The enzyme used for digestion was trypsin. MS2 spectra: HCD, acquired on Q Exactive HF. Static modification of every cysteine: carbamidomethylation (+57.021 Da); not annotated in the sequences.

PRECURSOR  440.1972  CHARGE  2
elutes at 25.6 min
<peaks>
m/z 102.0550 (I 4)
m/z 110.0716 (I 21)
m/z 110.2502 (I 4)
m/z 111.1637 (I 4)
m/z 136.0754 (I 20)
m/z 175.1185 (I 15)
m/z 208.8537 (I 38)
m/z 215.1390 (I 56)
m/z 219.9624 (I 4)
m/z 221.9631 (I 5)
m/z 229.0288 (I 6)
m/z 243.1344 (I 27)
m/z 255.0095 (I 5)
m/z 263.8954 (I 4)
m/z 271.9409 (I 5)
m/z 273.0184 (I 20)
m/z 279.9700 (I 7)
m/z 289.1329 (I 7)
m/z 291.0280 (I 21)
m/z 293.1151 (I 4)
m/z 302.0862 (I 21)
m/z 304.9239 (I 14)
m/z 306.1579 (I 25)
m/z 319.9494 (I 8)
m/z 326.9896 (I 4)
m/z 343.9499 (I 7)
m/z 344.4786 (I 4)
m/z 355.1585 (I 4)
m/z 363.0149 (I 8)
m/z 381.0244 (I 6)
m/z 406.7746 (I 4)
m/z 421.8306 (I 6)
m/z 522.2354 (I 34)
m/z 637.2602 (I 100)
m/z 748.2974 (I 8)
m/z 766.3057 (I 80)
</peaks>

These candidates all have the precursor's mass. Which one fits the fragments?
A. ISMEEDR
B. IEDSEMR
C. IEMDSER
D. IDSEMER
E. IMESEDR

B, sequence IEDSEMR. Matching the b and y ions to the spectrum gives 2 for A, 6 for B, 4 for C, 2 for D and 2 for E.

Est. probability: 99%
What each peak is: 175.1185 = y(1), 306.1579 = y(2), 522.2354 = y(4), 637.2602 = y(5), 766.3057 = y(6), 243.1344 = b(2), 289.1329 = y(2)-NH3, 748.2974 = y(6)-H2O, 215.1390 = a(2), 102.0550 = E immonium